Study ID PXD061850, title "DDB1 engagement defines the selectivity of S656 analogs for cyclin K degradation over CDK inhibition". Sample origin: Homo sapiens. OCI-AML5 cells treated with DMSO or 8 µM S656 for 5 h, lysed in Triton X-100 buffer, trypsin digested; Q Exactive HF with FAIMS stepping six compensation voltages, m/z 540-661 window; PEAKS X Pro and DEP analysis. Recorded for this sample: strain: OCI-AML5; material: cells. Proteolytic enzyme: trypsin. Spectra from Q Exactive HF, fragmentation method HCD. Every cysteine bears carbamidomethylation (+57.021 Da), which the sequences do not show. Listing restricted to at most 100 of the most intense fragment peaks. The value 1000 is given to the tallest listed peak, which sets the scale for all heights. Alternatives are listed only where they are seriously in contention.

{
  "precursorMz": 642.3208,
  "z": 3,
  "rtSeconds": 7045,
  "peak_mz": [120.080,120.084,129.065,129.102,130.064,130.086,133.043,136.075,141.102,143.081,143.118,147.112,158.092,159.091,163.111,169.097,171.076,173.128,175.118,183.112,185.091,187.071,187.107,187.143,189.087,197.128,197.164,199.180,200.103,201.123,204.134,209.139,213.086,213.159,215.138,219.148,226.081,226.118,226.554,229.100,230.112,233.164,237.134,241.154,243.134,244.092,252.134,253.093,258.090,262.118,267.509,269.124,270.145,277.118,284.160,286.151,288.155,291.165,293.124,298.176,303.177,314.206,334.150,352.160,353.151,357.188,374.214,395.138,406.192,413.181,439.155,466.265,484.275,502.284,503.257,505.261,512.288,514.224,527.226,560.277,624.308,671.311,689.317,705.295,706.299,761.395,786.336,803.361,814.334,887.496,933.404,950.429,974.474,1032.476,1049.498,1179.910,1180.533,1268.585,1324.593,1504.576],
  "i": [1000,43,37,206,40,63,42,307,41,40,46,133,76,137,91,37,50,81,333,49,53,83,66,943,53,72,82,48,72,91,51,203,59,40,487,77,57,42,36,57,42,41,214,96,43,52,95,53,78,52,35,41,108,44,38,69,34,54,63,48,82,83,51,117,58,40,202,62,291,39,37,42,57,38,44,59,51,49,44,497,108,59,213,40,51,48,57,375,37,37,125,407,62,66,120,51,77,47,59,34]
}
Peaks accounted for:
120.080  imm. F
187.143  a2
560.277  y5
215.138  b2
950.429  y8
803.361  y7
175.118  y1
689.317  y6
374.214  y3
933.404  y8-NH3
1049.498  y9
270.145  int VST-H2O
252.134  y4(2+)
201.123  int TV
314.206  b3
187.071  int EG
303.177  y2
173.128  int TV-CO
1180.533  y10
158.092  y1-NH3
200.103  int AQ
197.128  b2-H2O
286.151  y2-NH3
1032.476  y9-NH3
187.107  int VS
671.311  y6-H2O
1324.593  y12
226.081  int NE-H2O
786.336  y7-NH3
484.275  b5-H2O
189.087  int ST
262.118  int FN
244.092  int NE
171.076  int ST-H2O
183.112  int TV-H2O
503.257  y4
213.159  int LV
357.188  y3-NH3
502.284  b5
169.097  int VS-H2O
288.155  int VST
Putative peptide: TLVSTVGSMVFNEGEAQR [0.99]
Molecular formula: C81H133N23O29S | Theoretical neutral mass: 1923.9360 Da | Mass error: +2.4 ppm | Explained intensity: 61% | Cleavages seen: 14 of 17 | Protein: Ribosome-binding protein 1 (RRBP1, Q9P2E9) | Residues: 652-669 | Organism: Homo sapiens | Neutral mass: 1923.941 Da | Order not fixed by the main ion series: T1-L2, S4-T5, G7-S8